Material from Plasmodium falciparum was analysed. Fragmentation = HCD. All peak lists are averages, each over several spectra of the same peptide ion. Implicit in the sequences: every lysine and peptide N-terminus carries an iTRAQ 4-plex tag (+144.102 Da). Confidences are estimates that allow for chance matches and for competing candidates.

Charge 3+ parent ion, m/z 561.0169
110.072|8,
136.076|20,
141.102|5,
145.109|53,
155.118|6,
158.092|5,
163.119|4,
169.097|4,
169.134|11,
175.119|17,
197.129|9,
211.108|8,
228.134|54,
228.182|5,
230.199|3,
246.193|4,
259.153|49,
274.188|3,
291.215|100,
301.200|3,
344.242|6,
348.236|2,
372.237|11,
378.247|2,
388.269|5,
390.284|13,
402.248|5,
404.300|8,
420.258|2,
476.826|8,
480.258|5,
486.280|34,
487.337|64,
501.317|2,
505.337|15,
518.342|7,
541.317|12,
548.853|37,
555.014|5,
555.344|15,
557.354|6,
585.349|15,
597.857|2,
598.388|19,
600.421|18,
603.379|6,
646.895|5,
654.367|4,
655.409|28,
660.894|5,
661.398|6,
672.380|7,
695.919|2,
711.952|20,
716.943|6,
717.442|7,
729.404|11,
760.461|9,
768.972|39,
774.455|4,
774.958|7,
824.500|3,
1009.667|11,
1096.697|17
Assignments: {"y1": 291.215, "y2": 390.284, "y3": 487.337, "y4": 600.421, "y7^2": 476.826, "y8": 1009.667, "y8^2": 505.337, "y9": 1096.697, "y9^2": 548.853, "y10^2": 598.388, "y11^2": 655.409, "y12^2": 711.952, "b1": 259.153, "b2": 372.237, "b3": 486.280, "b4": 585.349, "b5": 672.380, "b6": 729.404, "b9^2": 541.317, "b10^2": 597.857, "b12^2": 695.919, "y1-NH3": 274.188, "y11-NH3^2": 646.895, "b5-H2O": 654.367, "a2": 344.242, "a4": 557.354, "prec-H2O^3": 555.014, "prec-NH3^3": 555.344, "int. PV-CO": 169.134, "int. PV": 197.129, "int. LN": 228.134, "cleaved tag": 145.109}
Best match: NLNVSGPVRLPVK
Assignment confidence: 99%
Monoisotopic mass: 1680.0290 Da; Intensity explained: 75%; Order taken from the database: P7-R9